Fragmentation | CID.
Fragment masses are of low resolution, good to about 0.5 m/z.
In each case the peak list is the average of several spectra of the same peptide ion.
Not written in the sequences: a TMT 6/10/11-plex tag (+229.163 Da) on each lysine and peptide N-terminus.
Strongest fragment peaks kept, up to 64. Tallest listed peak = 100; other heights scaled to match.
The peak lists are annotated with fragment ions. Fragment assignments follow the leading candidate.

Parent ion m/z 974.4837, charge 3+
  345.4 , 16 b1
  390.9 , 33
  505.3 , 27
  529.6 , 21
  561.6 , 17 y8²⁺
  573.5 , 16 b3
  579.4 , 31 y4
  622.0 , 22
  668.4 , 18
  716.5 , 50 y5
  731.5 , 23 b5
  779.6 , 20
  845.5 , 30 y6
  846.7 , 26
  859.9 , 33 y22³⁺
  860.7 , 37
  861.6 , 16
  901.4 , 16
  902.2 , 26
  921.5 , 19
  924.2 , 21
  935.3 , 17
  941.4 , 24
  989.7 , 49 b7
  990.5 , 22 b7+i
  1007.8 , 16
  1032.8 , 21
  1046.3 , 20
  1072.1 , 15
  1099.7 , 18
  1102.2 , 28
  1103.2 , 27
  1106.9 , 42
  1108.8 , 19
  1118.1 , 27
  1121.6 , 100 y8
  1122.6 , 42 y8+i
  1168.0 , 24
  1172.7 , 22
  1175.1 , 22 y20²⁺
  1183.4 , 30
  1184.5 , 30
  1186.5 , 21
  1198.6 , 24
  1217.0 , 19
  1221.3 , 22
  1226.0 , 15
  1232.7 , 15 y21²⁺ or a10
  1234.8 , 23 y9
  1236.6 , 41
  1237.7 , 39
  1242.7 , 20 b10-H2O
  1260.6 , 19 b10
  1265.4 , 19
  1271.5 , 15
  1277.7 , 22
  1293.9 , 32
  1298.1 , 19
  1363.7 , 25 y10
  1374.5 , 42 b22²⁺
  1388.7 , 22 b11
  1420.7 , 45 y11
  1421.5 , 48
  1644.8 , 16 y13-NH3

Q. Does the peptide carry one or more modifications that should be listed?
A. No, none.

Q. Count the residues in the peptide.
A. It contains 23 residues.

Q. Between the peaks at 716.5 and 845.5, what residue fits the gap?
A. Gap 129.0: glutamate (E), residue mass 129.0.

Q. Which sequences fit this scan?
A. DLDSAEELSAQLGELFEEHQLYR, near certain

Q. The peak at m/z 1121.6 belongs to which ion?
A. Ion: y8. m/z: 1121.6. Corresponds to the last 8 residues (FEEHQLYR), charge 1+.

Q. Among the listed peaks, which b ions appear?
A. b1, b3, b5, b7, b10, b11 and b22.